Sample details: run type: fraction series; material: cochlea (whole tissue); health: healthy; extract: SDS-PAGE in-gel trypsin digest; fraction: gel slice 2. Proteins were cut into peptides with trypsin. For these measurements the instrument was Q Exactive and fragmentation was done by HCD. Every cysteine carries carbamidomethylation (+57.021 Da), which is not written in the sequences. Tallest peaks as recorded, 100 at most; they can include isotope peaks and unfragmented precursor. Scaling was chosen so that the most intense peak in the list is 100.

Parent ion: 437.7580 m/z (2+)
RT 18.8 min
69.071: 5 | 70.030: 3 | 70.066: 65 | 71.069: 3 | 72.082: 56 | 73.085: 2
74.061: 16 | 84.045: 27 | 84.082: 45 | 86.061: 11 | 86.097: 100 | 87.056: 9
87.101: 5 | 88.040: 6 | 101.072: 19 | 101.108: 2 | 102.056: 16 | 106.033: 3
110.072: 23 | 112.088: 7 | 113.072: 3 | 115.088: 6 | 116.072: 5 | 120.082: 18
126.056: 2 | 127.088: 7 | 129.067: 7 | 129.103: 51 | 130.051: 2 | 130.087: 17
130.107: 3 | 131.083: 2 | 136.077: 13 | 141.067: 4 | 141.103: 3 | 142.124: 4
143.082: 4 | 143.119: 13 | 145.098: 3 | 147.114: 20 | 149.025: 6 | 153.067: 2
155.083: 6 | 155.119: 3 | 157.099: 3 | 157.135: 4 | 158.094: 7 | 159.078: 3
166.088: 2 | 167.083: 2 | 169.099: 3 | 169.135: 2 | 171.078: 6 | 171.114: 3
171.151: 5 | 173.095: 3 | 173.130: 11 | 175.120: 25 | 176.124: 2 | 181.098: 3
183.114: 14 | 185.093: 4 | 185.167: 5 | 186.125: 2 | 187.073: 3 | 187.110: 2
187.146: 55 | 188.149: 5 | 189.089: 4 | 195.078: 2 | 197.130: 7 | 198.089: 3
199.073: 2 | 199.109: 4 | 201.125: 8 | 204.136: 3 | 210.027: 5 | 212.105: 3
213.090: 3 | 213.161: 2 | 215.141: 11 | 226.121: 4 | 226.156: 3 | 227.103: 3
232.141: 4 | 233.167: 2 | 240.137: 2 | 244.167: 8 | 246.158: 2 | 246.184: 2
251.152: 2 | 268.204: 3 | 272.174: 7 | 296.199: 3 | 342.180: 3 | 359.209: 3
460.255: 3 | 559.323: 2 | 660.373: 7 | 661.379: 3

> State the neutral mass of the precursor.
873.501 Da, the result of (m/z minus 1.00728) times 2.

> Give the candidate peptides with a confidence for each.
TITVTPSR (confidence 95%)

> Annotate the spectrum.
  70.066 P immonium
  71.069 P immonium iso1
  72.082 V immonium
  73.085 V immonium iso1
  74.061 a1
  86.097 L/I immonium
  87.101 L/I immonium iso1
  112.088 R-17 immonium
  158.094 y1-17
  175.120 y1
  176.124 y1 iso1
  187.146 a2
  188.149 a2 iso1
  197.130 b2-18
  215.141 b2
  342.180 y3-17
  359.209 y3
  460.255 y4
  559.323 y5
  660.373 y6
  661.379 y6 iso1

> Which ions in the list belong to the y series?
y1, y3, y4, y5 and y6.

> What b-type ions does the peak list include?
b2.

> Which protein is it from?
Integrin subunit alpha 6 (Itga6, A0ABK0LL92, Rattus norvegicus), residues 512 to 519 (shared; other genes: 1).

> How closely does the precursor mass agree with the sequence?
m/z calculated: 437.7533. Resulting error: +10.8 ppm.